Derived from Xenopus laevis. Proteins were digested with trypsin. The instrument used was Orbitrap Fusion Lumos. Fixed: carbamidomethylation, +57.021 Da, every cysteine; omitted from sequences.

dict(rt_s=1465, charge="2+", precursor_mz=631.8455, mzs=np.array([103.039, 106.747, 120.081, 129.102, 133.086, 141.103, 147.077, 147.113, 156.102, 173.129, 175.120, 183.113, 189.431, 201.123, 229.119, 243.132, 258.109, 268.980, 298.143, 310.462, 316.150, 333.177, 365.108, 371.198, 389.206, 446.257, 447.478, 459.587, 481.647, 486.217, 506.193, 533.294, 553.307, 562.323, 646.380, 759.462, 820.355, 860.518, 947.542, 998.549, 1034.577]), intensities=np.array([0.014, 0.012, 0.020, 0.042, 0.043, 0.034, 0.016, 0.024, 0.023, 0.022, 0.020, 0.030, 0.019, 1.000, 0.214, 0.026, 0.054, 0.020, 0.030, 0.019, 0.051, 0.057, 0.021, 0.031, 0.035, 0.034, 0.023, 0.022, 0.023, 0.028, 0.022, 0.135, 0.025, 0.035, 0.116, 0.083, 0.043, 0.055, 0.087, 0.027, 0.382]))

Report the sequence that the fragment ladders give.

The precursor ion (m/z 631.8455, charge 2+) has a neutral mass of 1261.676 Da.

y ladder, read from the C-terminal end, beginning with water plus a proton (19.018):
y1 147.113: +128.095 = K
y? 333.177: +186.064 = a gap that may be W, or A + D, or E + G (this step gives no order)
y? 446.257: +113.080 = L/I
y? 533.294: +87.037 = S
y? 646.380: +113.086 = L/I
y? 759.462: +113.082 = L/I
y? 860.518: +101.056 = T
y? 947.542: +87.024 = S
y? 1034.577: +87.035 = S
Gap between the last y ion and the whole peptide (MH+): 228.11 = a gap that may be D + L/I, or E + V, or M + P (this step gives no order)

b series, read from the N-terminus, beginning at a proton (1.007):
b2 229.119: +228.112 = a gap that may be D + L/I, or E + V, or M + P (this step gives no order)
b3 316.150: +87.031 = S

So far the sequence reads [228.112 Da]SSTLLSL[186.064 Da]K, with masses in place of the unread parts. Mass does not tell L from I, so L stands for either.

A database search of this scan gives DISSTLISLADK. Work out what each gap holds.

228.112 Da is DI, whose residues add up to 228.111.
186.064 Da is AD, whose residues add up to 186.064.
Peptide mass: 1261.677 Da (calculated).

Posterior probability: 99%
Peaks accounted for: 147.113 [y(1)] | 333.177 [y(3)] | 446.257 [y(4)] | 533.294 [y(5)] | 646.380 [y(6)] | 759.462 [y(7)] | 860.518 [y(8)] | 947.542 [y(9)] | 1034.577 [y(10)] | 229.119 [b(2)] | 316.150 [b(3)] | 129.102 [y(1)-H2O] | 298.143 [b(3)-H2O] | 486.217 [b(5)-H2O] | 201.123 [a(2)] | 389.206 [internal-ISST]